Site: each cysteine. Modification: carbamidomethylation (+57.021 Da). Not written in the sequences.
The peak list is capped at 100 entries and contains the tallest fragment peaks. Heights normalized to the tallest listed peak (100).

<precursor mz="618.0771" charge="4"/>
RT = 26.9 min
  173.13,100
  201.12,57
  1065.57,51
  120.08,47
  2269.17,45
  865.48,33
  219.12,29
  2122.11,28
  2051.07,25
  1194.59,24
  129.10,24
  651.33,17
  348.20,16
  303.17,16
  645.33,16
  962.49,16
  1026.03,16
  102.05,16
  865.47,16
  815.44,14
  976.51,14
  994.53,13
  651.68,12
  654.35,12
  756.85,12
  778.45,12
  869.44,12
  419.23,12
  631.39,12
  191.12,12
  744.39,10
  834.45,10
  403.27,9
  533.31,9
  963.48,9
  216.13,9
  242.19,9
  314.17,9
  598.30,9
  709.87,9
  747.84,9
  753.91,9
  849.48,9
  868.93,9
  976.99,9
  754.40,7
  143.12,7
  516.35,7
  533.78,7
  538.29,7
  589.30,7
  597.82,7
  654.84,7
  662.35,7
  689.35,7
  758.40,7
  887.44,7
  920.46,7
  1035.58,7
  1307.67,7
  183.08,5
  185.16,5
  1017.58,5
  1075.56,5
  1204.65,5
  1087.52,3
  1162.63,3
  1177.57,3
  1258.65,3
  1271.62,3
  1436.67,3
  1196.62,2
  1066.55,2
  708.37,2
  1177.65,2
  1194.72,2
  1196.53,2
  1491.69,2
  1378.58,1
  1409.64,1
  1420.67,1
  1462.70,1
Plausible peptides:
1) SLFAVSKETAQLEAESFDLKQK (prob. 99%)
Elemental formula: C110H177N27O37 | Monoisotopic mass: 2468.2799 Da | Error: -0.2 ppm | Backbone bonds with an ion: 15 of 21 | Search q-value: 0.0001
Annotated peaks:
y3: 403.27
y4: 516.35
y5: 631.39
y6: 778.45
y7: 865.48
y8: 994.53
y9: 1065.57
y10: 1194.59
y11: 1307.67
y11(2+): 654.35
y13(2+): 753.91
y15(2+): 868.93
y17(2+): 976.51
y17(3+): 651.33
y18: 2051.07
y18(2+): 1026.03
y19: 2122.11
y20: 2269.17
b2: 201.12
b3: 348.20
b4: 419.23
b11: 1162.63
y1-H2O: 129.10
y10-NH3: 1177.57
y10-NH3(2+): 589.30
y11-H2O(2+): 645.33
y12-NH3(2+): 709.87
b12-NH3: 1258.65
a2: 173.13
int(SK): 216.13
int(LK): 242.19
int(LEA): 314.17
immonium F: 120.08

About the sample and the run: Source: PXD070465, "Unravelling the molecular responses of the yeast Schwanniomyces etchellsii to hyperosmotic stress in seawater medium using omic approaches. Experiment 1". The proteins underwent trypsin digestion. Measured on TripleTOF 6600+.